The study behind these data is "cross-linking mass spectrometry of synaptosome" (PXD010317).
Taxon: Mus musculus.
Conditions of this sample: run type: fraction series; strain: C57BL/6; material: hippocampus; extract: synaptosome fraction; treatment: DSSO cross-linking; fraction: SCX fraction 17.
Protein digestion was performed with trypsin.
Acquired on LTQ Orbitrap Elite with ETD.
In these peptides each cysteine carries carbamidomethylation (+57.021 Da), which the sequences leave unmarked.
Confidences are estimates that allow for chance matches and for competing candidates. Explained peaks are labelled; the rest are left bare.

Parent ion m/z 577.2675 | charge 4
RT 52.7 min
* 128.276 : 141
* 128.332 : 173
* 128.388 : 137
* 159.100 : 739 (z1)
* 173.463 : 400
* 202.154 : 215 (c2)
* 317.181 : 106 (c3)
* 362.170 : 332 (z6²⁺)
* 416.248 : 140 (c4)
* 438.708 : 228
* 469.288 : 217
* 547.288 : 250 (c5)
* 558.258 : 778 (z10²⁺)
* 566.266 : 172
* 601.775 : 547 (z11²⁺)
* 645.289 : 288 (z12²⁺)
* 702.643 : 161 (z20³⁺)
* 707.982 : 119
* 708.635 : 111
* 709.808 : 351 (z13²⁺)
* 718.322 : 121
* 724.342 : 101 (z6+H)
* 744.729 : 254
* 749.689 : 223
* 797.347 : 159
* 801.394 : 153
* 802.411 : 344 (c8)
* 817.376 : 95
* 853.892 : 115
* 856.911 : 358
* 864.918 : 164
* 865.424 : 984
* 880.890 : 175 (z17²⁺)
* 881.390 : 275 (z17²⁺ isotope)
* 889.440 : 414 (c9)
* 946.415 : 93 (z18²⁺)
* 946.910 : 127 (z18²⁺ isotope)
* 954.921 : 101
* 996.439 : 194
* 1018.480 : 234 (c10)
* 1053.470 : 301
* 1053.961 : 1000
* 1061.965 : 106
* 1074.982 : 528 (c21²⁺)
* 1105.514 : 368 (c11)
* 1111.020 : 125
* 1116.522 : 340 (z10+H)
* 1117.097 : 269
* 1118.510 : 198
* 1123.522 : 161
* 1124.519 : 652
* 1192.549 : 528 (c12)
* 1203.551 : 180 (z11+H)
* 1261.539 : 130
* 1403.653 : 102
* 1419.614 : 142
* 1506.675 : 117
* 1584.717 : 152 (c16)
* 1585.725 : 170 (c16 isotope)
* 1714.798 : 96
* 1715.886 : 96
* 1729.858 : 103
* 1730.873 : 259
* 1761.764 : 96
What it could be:
- AIDVMAPSSESSAPSHSM(ox)SSRR | very high
Error: -0.8 ppm